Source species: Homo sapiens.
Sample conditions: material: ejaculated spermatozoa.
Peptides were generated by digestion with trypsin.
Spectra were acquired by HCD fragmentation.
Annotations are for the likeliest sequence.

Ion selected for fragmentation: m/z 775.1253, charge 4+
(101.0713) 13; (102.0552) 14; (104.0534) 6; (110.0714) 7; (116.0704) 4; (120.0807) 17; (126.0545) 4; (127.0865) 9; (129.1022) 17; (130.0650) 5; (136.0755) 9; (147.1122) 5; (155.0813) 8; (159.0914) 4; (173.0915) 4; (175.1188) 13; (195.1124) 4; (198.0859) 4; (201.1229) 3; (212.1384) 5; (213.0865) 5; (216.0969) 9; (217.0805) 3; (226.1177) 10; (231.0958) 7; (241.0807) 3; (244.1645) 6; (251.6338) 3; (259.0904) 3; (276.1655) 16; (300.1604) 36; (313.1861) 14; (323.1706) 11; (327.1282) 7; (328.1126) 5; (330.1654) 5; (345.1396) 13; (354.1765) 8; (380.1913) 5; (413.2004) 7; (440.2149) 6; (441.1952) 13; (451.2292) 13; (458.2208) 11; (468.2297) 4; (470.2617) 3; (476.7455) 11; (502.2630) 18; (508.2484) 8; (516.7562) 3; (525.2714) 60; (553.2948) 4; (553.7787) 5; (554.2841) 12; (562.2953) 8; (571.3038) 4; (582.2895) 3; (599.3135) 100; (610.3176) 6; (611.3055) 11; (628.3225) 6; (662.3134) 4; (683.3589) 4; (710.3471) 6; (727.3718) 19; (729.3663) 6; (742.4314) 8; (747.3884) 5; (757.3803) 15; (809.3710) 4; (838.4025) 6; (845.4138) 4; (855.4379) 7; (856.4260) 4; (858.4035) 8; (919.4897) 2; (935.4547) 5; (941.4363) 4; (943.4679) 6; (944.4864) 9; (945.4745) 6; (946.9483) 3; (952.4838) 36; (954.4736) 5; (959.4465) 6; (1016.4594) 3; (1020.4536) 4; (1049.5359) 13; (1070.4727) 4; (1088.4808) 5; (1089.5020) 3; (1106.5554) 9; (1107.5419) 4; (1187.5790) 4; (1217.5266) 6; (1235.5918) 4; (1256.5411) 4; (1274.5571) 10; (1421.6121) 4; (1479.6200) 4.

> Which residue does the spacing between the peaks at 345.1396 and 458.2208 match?
Peak-to-peak difference 113.0812; matches leucine or isoleucine (L/I), residue mass 113.0841.

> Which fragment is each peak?
101.0713 → a1
102.0552 → immonium E
104.0534 → immonium M
120.0807 → immonium F
127.0865 → int(GP-CO)
155.0813 → int(GP)
175.1188 → y1
195.1124 → int(PP)
198.0859 → b2-H2O
213.0865 → int(ET-H2O)
216.0969 → b2
217.0805 → int(SE)
226.1177 → int(PQ)
231.0958 → int(ET)
241.0807 → int(EE-H2O)
251.6338 → y4^2
259.0904 → int(EE)
276.1655 → y2
300.1604 → y5^2
313.1861 → int(PSK)
323.1706 → int(PPQ)
327.1282 → b3-H2O
328.1126 → b3-NH3
330.1654 → int(SEI)
345.1396 → b3
354.1765 → int(PQQ)
380.1913 → int(GPPQ)
440.2149 → b4-H2O
441.1952 → b4-NH3
451.2292 → int(PPQQ)
458.2208 → b4
468.2297 → y8-NH3^2
476.7455 → y8^2
502.2630 → y4
516.7562 → y9-NH3^2
525.2714 → y9^2
553.2948 → b5-H2O
553.7787 → y10^2
554.2841 → b5-NH3
571.3038 → b5
582.2895 → y5-NH3
599.3135 → y5
610.3176 → b6-H2O
611.3055 → b6-NH3
628.3225 → b6
710.3471 → y6-NH3
727.3718 → y6
757.3803 → b7-H2O
838.4025 → y7-NH3
855.4379 → y7
935.4547 → y8-NH3
952.4838 → y8
1016.4594 → b19-NH3^2
1049.5359 → y9
1106.5554 → y10
1235.5918 → y11

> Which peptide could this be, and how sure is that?
QSEILGFPSKPSTMETEEGPPQQPPETR
Match confidence: 99%
Close rivals: -